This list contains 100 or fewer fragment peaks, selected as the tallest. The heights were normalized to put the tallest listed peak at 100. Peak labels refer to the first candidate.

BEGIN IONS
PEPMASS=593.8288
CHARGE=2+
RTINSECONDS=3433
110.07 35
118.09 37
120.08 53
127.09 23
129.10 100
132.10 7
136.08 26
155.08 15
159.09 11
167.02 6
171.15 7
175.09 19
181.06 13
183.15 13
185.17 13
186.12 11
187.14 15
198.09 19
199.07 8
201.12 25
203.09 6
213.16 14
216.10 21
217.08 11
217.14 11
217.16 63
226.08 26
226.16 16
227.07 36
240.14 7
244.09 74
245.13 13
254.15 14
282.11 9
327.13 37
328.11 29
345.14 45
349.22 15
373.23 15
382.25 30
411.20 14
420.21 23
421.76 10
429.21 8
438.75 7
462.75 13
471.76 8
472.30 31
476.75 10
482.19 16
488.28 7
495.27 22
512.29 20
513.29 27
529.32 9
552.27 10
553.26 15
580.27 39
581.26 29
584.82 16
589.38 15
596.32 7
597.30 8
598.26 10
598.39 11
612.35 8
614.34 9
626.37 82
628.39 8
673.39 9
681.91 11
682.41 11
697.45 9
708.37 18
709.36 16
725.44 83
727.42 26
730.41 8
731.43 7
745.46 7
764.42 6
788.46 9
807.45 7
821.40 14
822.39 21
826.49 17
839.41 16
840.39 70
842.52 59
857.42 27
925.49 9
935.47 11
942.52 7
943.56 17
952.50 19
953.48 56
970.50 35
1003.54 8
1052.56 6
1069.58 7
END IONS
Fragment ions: 118.09 y1 | 217.16 y2 | 589.38 y5 | 745.46 y7 | 842.52 y8 | 421.76 y8++ | 943.56 y9 | 244.09 b2 | 345.14 b3 | 857.42 b8 | 429.21 b8++ | 970.50 b9 | 1069.58 b10 | 226.08 b2-H2O | 227.07 b2-NH3 | 327.13 b3-H2O | 328.11 b3-NH3 | 482.19 b5-NH3 | 580.27 b6-H2O | 581.26 b6-NH3 | 708.37 b7-H2O | 839.41 b8-H2O | 840.39 b8-NH3 | 420.21 b8-H2O++ | 952.50 b9-H2O | 953.48 b9-NH3 | 476.75 b9-H2O++ | 216.10 a2 | 584.82 precursor-H2O++ | 127.09 PG-CO internal | 155.08 PG internal | 185.17 IV-CO internal | 199.07 DT-H2O internal | 213.16 IV internal | 217.08 DT internal | 217.14 MI-CO internal | 245.13 MI internal | 254.15 PGV internal | 373.23 KMI internal | 472.30 VKMI internal | 513.29 PGVKM internal | 626.37 PGVKMI internal
Hits: {"QDTPGVKMIVV": "99%"}
Modifications: none; Chemical formula: C52H91N13O16S; Monoisotopic mass: 1185.6427 Da; Precursor error: +0.3 ppm; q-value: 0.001; Protein: ATP-citrate synthase (ACLY, P53396); Protein positions: 705-715; Species: Homo sapiens; Precursor neutral mass: 1185.643 Da; Order taken from the database: Q1-D2, G5-V6, K7-M8

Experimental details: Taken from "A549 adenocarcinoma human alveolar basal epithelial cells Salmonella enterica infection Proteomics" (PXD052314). Species listed for the study: Escherichia coli and Homo sapiens. Conditions of this sample: strain: A549; material: cells. Enzyme field: none; sample not digested. Instrument and fragmentation method: Orbitrap Exploris 480, HCD.